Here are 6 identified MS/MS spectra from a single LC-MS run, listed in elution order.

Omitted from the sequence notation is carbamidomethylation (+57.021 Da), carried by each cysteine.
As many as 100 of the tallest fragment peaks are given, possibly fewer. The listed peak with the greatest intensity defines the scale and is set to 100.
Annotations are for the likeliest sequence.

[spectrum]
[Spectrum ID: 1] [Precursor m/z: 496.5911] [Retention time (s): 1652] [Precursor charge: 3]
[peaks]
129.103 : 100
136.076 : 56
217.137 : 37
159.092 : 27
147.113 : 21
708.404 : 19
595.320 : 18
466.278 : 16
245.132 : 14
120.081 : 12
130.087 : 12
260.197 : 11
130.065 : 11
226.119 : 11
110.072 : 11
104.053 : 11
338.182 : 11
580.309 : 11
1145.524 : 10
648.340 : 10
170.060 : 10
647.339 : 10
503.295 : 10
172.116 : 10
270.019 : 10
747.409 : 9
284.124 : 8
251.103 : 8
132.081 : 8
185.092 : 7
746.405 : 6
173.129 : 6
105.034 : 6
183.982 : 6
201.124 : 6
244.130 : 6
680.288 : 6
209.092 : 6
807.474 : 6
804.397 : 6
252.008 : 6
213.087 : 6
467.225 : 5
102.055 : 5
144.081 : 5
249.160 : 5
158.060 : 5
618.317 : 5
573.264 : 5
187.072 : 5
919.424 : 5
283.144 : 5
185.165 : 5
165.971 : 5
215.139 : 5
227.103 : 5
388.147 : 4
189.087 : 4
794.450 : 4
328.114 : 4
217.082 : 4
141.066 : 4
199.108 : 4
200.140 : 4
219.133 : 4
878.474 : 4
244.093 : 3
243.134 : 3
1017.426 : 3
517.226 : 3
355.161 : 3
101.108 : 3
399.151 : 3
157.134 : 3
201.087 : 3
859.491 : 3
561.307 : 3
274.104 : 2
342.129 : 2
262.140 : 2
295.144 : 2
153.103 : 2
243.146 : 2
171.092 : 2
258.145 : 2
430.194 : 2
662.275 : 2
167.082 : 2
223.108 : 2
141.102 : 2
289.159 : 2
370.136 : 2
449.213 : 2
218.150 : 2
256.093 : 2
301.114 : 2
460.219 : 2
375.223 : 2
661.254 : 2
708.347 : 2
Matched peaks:
147.113 y1
466.278 y3
595.320 y4
708.404 y5
807.474 y6
244.130 b2
430.194 b4
517.226 b5
680.288 b6
129.103 y1-H2O
130.087 y1-NH3
289.159 y4-H2O²⁺
226.119 b2-H2O
227.103 b2-NH3
662.275 b6-H2O
256.093 int. ADS-H2O
274.104 int. ADS
449.213 int. EYR
101.108 immonium K
102.055 immonium E
136.076 immonium Y
Potential peptides:
1. DKADSYVLEYRK at M+1 | very high
Formula: C66H103N17O22
Share of listed intensity explained: 38%
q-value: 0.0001
Neutral mass: 1486.751 Da (M+1 peak)

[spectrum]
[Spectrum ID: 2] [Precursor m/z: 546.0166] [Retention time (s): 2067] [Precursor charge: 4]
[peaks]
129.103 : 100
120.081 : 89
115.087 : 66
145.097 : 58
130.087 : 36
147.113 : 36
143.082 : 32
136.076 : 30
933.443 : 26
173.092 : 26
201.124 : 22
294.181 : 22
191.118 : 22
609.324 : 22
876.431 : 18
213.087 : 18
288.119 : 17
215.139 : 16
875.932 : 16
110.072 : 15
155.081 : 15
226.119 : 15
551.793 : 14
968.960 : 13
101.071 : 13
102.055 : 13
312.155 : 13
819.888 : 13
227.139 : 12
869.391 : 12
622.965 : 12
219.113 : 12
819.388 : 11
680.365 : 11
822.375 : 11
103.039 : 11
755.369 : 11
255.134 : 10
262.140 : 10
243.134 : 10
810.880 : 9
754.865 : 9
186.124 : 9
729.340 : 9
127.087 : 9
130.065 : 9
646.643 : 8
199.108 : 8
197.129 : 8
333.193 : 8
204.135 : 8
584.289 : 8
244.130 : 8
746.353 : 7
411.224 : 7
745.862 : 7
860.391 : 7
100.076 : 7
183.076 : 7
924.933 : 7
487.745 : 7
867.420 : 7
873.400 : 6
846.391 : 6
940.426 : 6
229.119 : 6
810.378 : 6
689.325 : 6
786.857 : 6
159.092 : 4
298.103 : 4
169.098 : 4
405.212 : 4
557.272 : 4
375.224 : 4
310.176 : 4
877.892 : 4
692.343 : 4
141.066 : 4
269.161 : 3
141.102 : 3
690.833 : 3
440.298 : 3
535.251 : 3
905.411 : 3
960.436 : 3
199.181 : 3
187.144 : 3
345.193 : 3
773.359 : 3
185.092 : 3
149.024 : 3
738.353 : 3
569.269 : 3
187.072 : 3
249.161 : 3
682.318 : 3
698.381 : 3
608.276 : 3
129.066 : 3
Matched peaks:
147.113 y1
294.181 y2
689.325 y5
551.793 y8²⁺
690.833 y10²⁺
754.865 y11²⁺
819.388 y12²⁺
875.932 y13²⁺
584.289 y13³⁺
933.443 y14²⁺
968.960 y15²⁺
143.082 b2
244.130 b3
129.103 y1-H2O
130.087 y1-NH3
405.212 y3-H2O
682.318 y10-NH3²⁺
745.862 y11-H2O²⁺
810.378 y12-H2O²⁺
810.880 y12-NH3²⁺
867.420 y13-NH3²⁺
924.933 y14-NH3²⁺
226.119 b3-H2O
115.087 a2
145.097 int. AT-CO
155.081 int. AT-H2O
173.092 int. AT
187.072 int. AD
201.124 int. DL-CO
215.139 int. LE-CO
229.119 int. DL
243.134 int. LE
288.119 int. TAD
101.071 immonium Q
102.055 immonium E
110.072 immonium H
120.081 immonium F
136.076 immonium Y
755.369 y11²⁺ isotope
819.888 y12²⁺ isotope
876.431 y13²⁺ isotope
Potential peptides:
1. AATADLEQYDRTRHEEFK at M+1 | very high
Formula: C93H142N28O33
Share of listed intensity explained: 67%
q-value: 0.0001
Neutral mass: 2180.037 Da (M+1 peak)

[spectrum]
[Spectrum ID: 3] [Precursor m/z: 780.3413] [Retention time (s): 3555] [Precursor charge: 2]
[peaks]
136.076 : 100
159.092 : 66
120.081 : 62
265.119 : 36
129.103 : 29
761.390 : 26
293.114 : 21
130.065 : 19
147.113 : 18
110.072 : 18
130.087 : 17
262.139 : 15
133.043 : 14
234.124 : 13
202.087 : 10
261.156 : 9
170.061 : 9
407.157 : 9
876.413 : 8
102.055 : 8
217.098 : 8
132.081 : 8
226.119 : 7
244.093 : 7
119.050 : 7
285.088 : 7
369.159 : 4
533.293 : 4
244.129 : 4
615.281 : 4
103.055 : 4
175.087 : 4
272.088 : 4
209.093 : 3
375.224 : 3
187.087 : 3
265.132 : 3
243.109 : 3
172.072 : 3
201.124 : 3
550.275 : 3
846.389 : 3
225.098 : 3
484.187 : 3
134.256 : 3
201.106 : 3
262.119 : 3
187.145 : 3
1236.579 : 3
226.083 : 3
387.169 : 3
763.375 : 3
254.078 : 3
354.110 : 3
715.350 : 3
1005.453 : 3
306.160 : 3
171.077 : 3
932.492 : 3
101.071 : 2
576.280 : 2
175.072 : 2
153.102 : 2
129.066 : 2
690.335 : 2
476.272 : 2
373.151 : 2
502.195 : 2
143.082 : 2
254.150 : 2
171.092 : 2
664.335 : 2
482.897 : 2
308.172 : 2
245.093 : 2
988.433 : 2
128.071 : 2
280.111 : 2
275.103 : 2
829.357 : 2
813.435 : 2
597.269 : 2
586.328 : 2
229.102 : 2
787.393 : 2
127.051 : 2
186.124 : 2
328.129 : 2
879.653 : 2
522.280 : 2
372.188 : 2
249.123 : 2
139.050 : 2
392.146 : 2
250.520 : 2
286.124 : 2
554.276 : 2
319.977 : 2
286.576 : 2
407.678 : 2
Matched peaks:
147.113 y1
262.139 y2
375.224 y3
476.272 y4
533.293 y5
664.335 y6
761.390 y7
876.413 y8
1005.453 y9
293.114 b2
407.157 b3
129.103 y1-H2O
130.087 y1-NH3
244.129 y2-H2O
372.188 y7-H2O²⁺
988.433 y9-NH3
275.103 b2-H2O
265.119 a2
201.106 int. PM-CO
226.083 int. EN-H2O
229.102 int. PM
234.124 int. NF-CO
244.093 int. EN
262.119 int. NF
286.124 int. PMG
387.169 int. PMGT
392.146 int. FED
615.281 int. PMGTID
102.055 immonium E
120.081 immonium F
136.076 immonium Y
Potential peptides:
1. YENFEDPMGTIDK at M+1 | very high
Formula: C68H99N15O25S
Share of listed intensity explained: 56%
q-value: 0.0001
Neutral mass: 1558.668 Da (M+1 peak)

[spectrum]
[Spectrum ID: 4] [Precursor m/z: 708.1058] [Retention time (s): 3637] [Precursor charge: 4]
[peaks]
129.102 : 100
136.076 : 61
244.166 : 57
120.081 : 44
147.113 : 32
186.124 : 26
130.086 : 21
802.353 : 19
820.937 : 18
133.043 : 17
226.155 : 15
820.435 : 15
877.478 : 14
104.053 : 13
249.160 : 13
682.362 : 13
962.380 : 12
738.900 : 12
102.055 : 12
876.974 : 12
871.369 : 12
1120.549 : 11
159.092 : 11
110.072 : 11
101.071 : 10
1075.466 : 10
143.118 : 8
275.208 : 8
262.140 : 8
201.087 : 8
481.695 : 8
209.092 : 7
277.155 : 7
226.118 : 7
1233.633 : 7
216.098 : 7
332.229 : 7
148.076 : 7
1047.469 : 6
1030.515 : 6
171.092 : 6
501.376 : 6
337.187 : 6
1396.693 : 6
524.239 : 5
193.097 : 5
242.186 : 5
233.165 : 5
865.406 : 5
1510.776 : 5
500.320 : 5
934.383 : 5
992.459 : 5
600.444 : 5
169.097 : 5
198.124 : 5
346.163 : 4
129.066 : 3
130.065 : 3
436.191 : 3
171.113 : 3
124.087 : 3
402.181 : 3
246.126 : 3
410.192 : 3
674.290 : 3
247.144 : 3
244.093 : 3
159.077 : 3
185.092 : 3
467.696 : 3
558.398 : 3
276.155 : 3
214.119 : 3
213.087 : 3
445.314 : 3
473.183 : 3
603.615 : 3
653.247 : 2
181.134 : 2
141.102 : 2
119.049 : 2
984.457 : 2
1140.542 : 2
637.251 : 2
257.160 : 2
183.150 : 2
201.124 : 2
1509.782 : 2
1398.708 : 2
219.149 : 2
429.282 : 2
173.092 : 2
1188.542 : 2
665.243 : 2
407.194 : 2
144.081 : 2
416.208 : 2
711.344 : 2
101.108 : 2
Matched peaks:
147.113 y1
244.166 y2
429.282 y4
500.320 y5
682.362 y13²⁺
738.900 y14²⁺
820.435 y15²⁺
876.974 y16²⁺
416.208 b3
674.290 b5
802.353 b6
962.380 b7
481.695 b7²⁺
1075.466 b8
1188.542 b9
129.102 y1-H2O
130.086 y1-NH3
226.155 y2-H2O
473.183 b7-NH3²⁺
934.383 a7
1047.469 a8
257.160 int. AGK
402.181 int. QCI
101.071 immonium Q
101.108 immonium K
102.055 immonium E
104.053 immonium M
120.081 immonium F
133.043 immonium C(cam)
136.076 immonium Y
820.937 y15²⁺ isotope
877.478 y16²⁺ isotope
Potential peptides:
1. MQREEQCILYLGPRYGFGEAGKPK at M+2 | very high
Formula: C125H195N35O36S2
Share of listed intensity explained: 62%
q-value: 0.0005
Neutral mass: 2828.394 Da (M+2 peak)

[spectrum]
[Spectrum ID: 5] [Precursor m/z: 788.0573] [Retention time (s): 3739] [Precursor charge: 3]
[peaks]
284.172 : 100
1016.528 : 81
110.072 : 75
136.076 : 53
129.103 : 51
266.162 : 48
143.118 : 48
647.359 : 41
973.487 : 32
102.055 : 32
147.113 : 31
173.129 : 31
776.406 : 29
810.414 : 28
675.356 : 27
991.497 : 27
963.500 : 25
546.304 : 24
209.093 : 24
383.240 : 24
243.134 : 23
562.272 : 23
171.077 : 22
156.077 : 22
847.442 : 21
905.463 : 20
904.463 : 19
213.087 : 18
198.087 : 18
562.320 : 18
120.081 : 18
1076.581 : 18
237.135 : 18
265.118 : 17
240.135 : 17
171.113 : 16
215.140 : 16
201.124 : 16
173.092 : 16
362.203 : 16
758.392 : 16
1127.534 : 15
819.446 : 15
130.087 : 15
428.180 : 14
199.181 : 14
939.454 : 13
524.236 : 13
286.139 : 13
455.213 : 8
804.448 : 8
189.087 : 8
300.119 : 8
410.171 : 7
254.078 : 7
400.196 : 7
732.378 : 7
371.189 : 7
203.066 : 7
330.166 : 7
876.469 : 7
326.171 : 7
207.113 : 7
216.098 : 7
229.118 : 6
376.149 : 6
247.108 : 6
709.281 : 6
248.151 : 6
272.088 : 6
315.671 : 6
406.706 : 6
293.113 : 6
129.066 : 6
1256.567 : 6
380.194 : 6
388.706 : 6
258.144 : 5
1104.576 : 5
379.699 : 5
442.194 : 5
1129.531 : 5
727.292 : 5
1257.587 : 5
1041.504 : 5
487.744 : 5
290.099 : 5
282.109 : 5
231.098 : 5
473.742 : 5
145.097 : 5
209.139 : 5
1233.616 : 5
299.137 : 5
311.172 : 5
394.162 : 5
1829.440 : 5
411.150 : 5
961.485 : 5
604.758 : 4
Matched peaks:
147.113 y1
284.172 y2
383.240 y3
546.304 y4
647.359 y5
810.414 y6
939.454 y7
1127.534 y9
1256.567 y10
562.272 b5
675.356 b6
776.406 b7
388.706 b7²⁺
847.442 b8
904.463 b9
991.497 b10
1104.576 b11
1233.616 b12
129.103 y1-H2O
130.087 y1-NH3
266.162 y2-H2O
758.392 b7-H2O
379.699 b7-H2O²⁺
380.194 b7-NH3²⁺
973.487 b10-H2O
487.744 b10-NH3²⁺
819.446 a8
876.469 a9
963.500 a10
1076.581 a11
129.066 int. AG
145.097 int. TA-CO
171.077 int. ST-H2O
173.092 int. TA
173.129 int. SL-CO
189.087 int. ST
198.087 int. AGS-H2O
201.124 int. SL
209.139 int. VH-CO
213.087 int. TE-H2O
215.140 int. LT
216.098 int. AGS
231.098 int. TE
237.135 int. VH
240.135 int. GSL-H2O
243.134 int. LE
247.108 int. YT-H2O
258.144 int. GSL
265.118 int. YT
293.113 int. EY
330.166 int. SLE
376.149 int. TEY-H2O
394.162 int. TEY
400.196 int. YVH
410.171 int. YTY-H2O
428.180 int. YTY
102.055 immonium E
110.072 immonium H
120.081 immonium F
136.076 immonium Y
905.463 b9 isotope
Potential peptides:
1. GRSFNLTAGSLESTEYTYVHK at M+2 | very high
Formula: C104H158N28O35
Share of listed intensity explained: 73%
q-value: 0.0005
Neutral mass: 2361.150 Da (M+2 peak)

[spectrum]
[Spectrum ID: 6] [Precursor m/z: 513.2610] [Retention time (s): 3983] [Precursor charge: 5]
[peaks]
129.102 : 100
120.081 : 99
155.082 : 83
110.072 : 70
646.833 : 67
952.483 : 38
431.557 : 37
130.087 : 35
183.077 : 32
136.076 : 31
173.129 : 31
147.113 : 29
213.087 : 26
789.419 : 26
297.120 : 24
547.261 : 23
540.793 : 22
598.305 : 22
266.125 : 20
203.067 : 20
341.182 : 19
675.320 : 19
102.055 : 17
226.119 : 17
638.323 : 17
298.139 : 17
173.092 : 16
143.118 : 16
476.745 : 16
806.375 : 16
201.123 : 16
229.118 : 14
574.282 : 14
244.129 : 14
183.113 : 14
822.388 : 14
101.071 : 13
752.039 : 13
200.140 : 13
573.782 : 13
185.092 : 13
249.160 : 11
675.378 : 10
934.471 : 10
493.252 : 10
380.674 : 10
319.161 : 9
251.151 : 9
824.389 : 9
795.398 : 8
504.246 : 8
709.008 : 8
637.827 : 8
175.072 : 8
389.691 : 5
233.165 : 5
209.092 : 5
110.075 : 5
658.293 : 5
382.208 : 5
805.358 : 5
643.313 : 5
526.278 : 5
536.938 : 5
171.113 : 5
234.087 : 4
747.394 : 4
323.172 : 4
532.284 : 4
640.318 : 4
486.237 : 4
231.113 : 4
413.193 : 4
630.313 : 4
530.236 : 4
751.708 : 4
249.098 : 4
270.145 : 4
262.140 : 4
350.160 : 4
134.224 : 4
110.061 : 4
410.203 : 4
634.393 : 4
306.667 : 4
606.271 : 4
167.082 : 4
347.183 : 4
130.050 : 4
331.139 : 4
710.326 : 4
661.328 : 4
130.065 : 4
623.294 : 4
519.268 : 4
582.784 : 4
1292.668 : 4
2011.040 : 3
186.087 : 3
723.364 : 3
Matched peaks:
147.113 y1
262.140 y2
319.161 y3
675.378 y6
789.419 y7
952.483 y8
476.745 y8²⁺
540.793 y9²⁺
598.305 y10²⁺
1292.668 y11
646.833 y11²⁺
431.557 y11³⁺
536.938 b14³⁺
129.102 y1-H2O
130.087 y1-NH3
244.129 y2-H2O
532.284 y9-NH3²⁺
637.827 y11-H2O²⁺
638.323 y11-NH3²⁺
795.398 y14-H2O²⁺
183.077 b2-H2O
297.120 b3-H2O
410.203 b4-H2O
547.261 b5-H2O
675.320 b6-H2O
822.388 b7-H2O
102.055 a1
173.092 a2
173.129 int. SL-CO
175.072 int. DS-CO
183.113 int. SL-H2O
185.092 int. PD-CO
186.087 int. AN
201.123 int. SL
203.067 int. DS
213.087 int. PD
229.118 int. ID
251.151 int. IH
266.125 int. HQ
341.182 int. PDK
413.193 int. HQF
493.252 int. NIHQ
504.246 int. QFID
526.278 int. IHQF
101.071 immonium Q
110.072 immonium H
120.081 immonium F
136.076 immonium Y
Potential peptides:
1. EANIHQFIDSLPDKYNTRVGDK at M+2 | high
Formula: C112H174N32O37
Share of listed intensity explained: 72%
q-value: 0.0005
Neutral mass: 2561.269 Da (M+2 peak)

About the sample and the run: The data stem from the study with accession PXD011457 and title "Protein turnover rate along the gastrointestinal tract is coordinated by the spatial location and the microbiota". Source organism: Mus musculus. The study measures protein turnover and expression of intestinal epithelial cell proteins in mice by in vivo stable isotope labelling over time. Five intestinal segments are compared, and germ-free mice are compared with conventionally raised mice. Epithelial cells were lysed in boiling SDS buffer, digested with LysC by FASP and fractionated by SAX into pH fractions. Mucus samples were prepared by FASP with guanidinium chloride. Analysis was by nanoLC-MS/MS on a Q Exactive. Sample details: fraction: SAX fraction pH 3. Fragmentation: HCD.